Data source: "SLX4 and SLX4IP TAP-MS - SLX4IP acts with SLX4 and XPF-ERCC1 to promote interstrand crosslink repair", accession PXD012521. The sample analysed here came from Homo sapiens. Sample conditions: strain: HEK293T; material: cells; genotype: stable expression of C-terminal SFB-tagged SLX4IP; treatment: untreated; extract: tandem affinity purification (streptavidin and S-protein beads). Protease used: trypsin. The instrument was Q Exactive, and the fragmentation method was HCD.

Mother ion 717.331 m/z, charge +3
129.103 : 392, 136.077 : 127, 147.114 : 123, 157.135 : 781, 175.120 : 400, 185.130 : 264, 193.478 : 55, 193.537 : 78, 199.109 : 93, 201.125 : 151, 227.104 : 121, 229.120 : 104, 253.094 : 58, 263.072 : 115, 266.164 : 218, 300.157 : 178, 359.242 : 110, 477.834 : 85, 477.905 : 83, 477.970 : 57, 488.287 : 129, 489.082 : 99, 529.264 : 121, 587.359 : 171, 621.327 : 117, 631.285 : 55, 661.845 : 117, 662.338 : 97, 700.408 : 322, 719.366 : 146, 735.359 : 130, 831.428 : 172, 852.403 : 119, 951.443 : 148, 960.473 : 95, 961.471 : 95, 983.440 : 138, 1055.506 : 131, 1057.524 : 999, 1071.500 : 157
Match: no reliable match